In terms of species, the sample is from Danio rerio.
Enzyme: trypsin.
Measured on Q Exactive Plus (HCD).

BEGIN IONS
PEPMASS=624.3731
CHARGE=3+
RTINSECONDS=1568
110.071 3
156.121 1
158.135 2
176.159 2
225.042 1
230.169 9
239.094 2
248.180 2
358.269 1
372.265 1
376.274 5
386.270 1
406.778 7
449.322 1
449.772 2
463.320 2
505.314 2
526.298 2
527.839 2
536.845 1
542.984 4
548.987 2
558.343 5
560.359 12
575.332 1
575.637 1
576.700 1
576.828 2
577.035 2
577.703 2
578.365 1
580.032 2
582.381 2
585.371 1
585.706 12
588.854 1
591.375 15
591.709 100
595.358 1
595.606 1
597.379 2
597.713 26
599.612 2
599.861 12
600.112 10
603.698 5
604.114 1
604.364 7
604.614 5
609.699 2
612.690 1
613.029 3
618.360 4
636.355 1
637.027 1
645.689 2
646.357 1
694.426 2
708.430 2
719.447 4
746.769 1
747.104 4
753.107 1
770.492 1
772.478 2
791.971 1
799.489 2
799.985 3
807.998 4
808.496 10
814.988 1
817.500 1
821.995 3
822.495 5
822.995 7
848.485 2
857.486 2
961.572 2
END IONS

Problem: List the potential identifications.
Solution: (tmt)-RK(tmt)S(ph)LETLEK(tmt) [very high, 99%]

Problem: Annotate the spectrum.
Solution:
230.169: intact tag
372.265: b2++
376.274: y1
386.270: b1
406.778: b3-H3PO4++
463.320: b4-H3PO4++
505.314: y2
527.839: b5-H3PO4++
576.828: b5++
578.365: b6-H3PO4++
591.709: precursor-H3PO4+++
618.360: precursor-H2O+++
694.426: y8-H3PO4++
719.447: y4
848.485: y5
961.572: y6

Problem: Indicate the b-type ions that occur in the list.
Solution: b1, b2 and b5.

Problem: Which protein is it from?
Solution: Double-strand-break repair protein rad21 homolog A (rad21a, Q6TEL1), residues 478 to 486.

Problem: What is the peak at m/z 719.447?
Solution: You are looking at y4 at m/z 719.447, which corresponds to the last 4 residues (TLEK), charge 1+.

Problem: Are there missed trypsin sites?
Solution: 2 altogether: after R1 and K2.